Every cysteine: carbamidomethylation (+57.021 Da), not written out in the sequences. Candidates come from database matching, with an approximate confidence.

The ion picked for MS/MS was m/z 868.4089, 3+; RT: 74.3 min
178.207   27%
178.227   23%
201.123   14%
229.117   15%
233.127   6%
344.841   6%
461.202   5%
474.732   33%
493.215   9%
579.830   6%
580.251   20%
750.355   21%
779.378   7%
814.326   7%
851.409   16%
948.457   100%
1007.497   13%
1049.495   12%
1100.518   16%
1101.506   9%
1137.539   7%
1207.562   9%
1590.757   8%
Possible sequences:
#1 DILK(+114.04)EM(+15.99)FPYEASTPTGISASCR 90%
Chemical formula: C111H175N29O39S2 | Calculated monoisotopic mass: 2602.2043 Da | Bonds covered: 9 of 21 | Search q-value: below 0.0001 | Taxon: Homo sapiens | Stretches of unproven order: D1-I2, L3-F7, P8-E10, A11-S12, G16-I17, A19-R22
What each peak is: 201.123 [a2] | 229.117 [b2] | 461.202 [int(PYEA)] | 474.732 [y9 2+] | 493.215 [y4] | 580.251 [y5] | 750.355 [y7] | 851.409 [y8] | 948.457 [y9] | 1007.497 [b7] | 1049.495 [y10] | 1207.562 [y12]

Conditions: Organism(s): Homo sapiens. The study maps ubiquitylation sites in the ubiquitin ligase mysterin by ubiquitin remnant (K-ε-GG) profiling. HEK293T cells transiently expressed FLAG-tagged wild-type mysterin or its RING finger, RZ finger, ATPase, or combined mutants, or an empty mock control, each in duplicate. Conditions of this sample: strain: HEK293T; material: cells; genotype: mysterin ATPase mutant (K2426A/K2775A) overexpression; extract: K-ε-GG ubiquitin remnant peptide enrichment. Digestion enzyme: trypsin. Instrument used: Orbitrap Fusion Lumos. Fragmentation used: HCD.